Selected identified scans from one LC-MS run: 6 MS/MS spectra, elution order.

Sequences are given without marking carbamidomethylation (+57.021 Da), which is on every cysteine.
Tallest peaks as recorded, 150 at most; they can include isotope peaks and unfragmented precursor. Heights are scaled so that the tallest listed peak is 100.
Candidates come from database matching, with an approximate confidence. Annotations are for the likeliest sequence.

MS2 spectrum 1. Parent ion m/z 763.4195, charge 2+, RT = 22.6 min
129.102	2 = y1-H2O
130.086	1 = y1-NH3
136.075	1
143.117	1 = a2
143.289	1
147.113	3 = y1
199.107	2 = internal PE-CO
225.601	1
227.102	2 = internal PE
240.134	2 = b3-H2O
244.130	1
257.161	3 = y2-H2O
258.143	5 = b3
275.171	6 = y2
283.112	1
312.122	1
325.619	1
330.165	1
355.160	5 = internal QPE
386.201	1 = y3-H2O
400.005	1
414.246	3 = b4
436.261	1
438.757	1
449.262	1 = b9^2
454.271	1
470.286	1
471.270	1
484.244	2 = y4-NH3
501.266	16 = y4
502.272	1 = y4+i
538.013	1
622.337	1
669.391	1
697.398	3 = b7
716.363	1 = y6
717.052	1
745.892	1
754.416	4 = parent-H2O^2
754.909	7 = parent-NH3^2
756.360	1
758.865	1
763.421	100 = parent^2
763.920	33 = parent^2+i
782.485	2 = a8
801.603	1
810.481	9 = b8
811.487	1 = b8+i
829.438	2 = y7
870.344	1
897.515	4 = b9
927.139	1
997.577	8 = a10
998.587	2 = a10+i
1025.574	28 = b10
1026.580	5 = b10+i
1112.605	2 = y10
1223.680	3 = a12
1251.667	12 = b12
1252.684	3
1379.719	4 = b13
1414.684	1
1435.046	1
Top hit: GISRPSVISQPEQK, secure, 99%
Formula: C65H112N20O22; Precursor mass error: -1.0 ppm

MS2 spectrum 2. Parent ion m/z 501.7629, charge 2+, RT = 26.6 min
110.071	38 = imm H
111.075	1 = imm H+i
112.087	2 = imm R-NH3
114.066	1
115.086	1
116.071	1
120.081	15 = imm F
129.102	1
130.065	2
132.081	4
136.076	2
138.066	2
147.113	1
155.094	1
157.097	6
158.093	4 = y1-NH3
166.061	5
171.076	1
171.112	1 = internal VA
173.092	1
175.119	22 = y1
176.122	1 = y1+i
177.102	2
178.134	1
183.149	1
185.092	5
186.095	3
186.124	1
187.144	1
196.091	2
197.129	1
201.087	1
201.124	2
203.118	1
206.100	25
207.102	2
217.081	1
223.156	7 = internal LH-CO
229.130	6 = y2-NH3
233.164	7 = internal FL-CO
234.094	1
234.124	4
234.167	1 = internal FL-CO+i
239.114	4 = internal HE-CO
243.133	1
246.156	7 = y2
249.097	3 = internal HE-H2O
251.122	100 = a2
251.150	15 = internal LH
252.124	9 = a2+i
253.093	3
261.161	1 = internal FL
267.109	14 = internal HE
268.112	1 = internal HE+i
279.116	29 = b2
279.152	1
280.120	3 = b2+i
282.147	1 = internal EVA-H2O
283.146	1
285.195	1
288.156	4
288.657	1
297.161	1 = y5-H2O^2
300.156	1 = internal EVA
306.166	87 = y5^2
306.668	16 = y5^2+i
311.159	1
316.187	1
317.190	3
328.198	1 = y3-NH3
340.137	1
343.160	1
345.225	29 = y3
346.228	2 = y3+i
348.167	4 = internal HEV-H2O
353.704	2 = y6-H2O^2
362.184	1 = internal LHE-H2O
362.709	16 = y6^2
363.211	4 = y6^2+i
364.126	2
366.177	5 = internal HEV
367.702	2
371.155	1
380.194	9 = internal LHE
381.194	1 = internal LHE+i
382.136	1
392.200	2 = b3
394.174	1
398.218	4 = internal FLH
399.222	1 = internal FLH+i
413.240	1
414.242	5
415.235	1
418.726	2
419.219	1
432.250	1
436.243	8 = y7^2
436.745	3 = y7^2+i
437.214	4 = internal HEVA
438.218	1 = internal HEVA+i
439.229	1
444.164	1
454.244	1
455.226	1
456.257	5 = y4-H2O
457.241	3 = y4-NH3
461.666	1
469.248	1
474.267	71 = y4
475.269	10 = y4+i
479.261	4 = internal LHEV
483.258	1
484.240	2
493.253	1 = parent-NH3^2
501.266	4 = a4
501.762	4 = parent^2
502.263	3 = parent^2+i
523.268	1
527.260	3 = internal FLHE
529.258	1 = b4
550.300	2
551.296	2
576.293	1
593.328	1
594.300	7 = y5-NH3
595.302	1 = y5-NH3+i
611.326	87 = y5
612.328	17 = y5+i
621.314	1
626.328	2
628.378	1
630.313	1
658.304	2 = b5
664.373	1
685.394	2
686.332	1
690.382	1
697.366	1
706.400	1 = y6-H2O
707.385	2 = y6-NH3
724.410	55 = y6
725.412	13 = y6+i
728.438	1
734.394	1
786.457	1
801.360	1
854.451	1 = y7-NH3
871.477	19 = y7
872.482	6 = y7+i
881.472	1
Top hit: MFLHEVAR, secure, 99%
Formula: C45H71N13O11S; Precursor mass error: -0.4 ppm

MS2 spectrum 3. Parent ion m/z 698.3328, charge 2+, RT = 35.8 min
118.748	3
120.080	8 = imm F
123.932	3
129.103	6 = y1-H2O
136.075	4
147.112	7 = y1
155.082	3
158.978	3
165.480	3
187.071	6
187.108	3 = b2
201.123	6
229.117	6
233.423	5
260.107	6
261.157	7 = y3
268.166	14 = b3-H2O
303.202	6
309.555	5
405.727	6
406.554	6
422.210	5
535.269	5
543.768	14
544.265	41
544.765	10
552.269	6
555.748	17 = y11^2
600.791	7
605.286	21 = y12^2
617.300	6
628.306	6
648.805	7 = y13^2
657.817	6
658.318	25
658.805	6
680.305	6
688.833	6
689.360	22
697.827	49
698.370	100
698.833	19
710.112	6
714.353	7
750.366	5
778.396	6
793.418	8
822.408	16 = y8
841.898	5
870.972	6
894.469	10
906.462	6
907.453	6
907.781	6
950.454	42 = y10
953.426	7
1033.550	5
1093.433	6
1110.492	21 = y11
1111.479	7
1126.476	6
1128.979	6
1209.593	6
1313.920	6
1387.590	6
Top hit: VSVCGAGFDLEGGK, secure, 99%
Formula: C59H94N16O21S; Precursor mass error: +0.7 ppm

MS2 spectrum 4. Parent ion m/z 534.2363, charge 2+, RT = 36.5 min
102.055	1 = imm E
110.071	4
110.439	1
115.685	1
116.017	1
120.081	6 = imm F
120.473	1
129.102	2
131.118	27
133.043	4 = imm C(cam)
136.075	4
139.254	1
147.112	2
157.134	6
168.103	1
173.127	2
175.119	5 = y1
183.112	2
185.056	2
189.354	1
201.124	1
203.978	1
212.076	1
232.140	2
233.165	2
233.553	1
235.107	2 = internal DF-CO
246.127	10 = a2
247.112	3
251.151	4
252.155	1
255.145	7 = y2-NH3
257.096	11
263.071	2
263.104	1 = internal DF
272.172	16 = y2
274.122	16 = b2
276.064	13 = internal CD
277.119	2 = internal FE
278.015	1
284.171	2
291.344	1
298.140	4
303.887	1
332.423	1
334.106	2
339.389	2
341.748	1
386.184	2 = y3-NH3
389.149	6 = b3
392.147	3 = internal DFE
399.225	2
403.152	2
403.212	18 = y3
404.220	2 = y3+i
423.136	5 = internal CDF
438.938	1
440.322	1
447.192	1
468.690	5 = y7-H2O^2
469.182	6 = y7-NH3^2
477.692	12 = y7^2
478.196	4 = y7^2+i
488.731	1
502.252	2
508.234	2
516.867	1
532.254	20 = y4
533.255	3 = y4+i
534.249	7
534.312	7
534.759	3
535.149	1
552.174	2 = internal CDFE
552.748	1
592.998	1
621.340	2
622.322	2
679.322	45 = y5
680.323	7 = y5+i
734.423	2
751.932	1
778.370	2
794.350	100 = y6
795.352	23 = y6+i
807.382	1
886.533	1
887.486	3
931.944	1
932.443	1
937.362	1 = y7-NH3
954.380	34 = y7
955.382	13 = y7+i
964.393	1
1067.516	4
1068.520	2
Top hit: LCDFEMPR, secure, 99%
Formula: C45H70N12O14S2; Precursor mass error: +0.4 ppm

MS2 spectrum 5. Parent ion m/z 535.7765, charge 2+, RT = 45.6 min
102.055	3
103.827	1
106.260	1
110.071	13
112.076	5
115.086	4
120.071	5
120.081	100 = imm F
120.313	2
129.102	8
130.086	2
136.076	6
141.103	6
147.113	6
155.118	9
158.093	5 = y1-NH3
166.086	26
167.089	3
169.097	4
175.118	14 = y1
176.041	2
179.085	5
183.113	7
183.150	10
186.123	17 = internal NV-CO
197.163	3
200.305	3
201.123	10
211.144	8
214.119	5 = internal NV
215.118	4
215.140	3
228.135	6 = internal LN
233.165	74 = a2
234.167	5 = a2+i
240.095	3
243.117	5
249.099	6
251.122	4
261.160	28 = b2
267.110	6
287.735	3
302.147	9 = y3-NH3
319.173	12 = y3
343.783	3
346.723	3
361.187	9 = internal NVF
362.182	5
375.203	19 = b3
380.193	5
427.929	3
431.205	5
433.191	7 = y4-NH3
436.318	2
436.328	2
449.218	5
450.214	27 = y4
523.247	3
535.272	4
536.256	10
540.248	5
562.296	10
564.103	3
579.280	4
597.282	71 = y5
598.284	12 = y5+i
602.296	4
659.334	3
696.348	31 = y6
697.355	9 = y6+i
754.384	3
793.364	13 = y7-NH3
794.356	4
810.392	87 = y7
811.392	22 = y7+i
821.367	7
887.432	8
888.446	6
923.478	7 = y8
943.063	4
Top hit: FLNVFMSGR, secure, 99%
Formula: C49H75N13O12S; Precursor mass error: +0.5 ppm

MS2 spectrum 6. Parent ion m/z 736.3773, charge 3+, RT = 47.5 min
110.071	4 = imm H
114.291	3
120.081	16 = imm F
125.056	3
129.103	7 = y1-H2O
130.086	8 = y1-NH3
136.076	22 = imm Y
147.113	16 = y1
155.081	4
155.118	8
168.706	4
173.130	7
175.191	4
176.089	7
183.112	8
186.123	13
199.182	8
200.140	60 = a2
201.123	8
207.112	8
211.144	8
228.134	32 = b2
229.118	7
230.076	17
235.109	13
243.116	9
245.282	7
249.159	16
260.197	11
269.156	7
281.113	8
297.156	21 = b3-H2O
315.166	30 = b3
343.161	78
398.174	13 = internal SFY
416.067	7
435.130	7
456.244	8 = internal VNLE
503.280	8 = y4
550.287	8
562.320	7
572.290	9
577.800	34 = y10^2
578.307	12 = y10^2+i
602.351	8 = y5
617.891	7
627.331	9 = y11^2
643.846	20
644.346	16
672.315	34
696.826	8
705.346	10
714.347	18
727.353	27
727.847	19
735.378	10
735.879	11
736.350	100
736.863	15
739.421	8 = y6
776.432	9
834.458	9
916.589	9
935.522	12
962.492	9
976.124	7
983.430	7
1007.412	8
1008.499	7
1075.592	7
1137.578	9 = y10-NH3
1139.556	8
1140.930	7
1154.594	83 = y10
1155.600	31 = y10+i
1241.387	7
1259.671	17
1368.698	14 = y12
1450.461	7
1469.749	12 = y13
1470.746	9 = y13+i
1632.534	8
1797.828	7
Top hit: NISFYITDVPNGFHVNLEK, secure, 98%
Formula: C102H151N25O30; Precursor mass error: +1.9 ppm

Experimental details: Sample details: run type: standard. The peptide ions were fragmented by HCD. Origin: chemical peptide synthesis.